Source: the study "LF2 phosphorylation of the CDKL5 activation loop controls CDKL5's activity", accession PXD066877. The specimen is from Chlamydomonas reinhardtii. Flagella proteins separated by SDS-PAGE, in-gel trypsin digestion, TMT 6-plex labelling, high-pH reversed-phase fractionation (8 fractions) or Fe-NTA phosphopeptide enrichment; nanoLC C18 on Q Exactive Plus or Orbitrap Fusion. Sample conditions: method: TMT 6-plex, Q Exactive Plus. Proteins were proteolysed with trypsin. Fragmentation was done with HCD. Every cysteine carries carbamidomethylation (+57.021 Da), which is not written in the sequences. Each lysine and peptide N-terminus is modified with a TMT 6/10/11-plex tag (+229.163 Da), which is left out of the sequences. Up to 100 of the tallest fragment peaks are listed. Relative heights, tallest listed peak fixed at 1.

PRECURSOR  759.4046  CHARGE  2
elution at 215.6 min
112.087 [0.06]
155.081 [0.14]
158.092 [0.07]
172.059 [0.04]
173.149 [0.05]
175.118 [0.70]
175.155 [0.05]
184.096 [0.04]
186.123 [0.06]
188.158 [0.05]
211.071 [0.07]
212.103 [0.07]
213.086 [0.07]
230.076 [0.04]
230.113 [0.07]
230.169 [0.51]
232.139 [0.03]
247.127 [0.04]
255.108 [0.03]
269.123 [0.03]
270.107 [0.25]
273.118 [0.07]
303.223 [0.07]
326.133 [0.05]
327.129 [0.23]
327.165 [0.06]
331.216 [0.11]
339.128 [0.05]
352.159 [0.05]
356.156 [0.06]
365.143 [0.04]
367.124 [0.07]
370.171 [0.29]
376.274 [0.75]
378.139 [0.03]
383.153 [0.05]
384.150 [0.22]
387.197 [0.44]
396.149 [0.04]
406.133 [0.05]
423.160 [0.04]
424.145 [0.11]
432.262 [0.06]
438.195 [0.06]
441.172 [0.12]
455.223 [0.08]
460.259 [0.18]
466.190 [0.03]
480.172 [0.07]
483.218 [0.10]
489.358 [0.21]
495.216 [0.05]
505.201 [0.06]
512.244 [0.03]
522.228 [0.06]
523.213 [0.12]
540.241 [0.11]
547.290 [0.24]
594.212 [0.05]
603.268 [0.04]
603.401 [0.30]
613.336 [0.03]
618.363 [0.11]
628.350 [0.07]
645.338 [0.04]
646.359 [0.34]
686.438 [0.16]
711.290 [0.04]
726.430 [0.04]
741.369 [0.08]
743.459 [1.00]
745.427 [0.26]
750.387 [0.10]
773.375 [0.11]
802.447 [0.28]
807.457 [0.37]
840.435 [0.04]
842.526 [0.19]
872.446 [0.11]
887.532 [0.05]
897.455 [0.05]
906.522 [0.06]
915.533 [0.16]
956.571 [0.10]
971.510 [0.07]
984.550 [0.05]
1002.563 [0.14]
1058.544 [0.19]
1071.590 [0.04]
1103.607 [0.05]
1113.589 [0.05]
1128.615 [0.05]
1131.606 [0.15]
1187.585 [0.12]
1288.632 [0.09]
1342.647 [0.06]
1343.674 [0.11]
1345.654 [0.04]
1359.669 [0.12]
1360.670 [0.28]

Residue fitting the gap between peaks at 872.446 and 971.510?
Spacing 99.064 -> valine (V), residue mass 99.068.

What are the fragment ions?
112.087 [R-NH3 immonium], 158.092 [y1-NH3], 175.118 [y1], 230.169 [intact tag], 273.118 [y2-NH3], 303.223 [a1], 331.216 [b1], 370.171 [y3-NH3], 387.197 [y3], 432.262 [a2], 460.259 [b2], 547.290 [b3], 603.268 [y5], 618.363 [a4], 628.350 [b4-H2O], 646.359 [b4], 745.427 [b5], 773.375 [y7], 802.447 [b6], 872.446 [y8], 887.532 [a7], 915.533 [b7], 971.510 [y9], 984.550 [b8-H2O], 1002.563 [b8], 1058.544 [y10], 1103.607 [a9], 1113.589 [b9-H2O], 1131.606 [b9], 1187.585 [y11], 1343.674 [b11]

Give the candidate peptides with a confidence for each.
TESVVGLSEPDR
Confidence: 99%

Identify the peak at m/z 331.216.
m/z 331.216 is assigned as b1, that is, the first residue (T), charge 1+.

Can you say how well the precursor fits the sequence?
A theoretical m/z of 759.4041 puts the error at +0.7 ppm.